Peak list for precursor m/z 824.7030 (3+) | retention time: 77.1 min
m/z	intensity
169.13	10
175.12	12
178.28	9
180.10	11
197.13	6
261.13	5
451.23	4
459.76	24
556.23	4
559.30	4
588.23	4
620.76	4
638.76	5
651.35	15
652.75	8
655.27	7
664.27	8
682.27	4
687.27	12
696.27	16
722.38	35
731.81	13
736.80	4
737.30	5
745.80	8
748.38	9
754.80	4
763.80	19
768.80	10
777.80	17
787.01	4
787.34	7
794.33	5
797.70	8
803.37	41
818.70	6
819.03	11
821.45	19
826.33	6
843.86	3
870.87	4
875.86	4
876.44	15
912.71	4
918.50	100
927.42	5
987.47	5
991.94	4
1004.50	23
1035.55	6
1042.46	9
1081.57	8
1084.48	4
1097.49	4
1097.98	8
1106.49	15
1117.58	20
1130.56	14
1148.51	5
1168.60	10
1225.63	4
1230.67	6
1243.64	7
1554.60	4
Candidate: LM(ox)QTEIFEEESYPVASLFER, carrying a calcium ion in place of two protons (+37.947 Da) at an undetermined site - high
Source protein: DNA replication licensing factor MCM3 (MCM3, P24279)
Position in protein: 913-932
Species: Saccharomyces cerevisiae
Ions assigned:
ion	m/z
y1	175.12
b2-CH4SO	197.13
b2	261.13
y3	451.23
y8^2	459.76
y5	651.35
y6	722.38
y19^3	787.01
y19^3 iso1	787.34
precursor-CH4SO^3	803.37
precursor-H2O^3	818.70
precursor-NH3^3	819.03
y7	821.45
y14^2	870.87
y8	918.50
y15^2	927.42
y16^2	991.94
y17^2	1042.46
y9	1081.57
y18-H2O^2	1097.49
y18-NH3^2	1097.98
y18^2	1106.49
y10	1168.60
b12	1554.60

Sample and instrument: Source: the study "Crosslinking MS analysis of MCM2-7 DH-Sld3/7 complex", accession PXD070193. The sample was taken from Saccharomyces cerevisiae. Recorded for this sample: run type: fraction series; material: purified MCM2-7 double hexamer-Sld3/Sld7 protein complex; treatment: BS3 crosslinking; dose: 5 mM BS3; extract: tryptic peptides, size exclusion enriched crosslinked peptides; fraction: SEC fraction 7. Digestion protease: trypsin. Instrument = Orbitrap Fusion Lumos.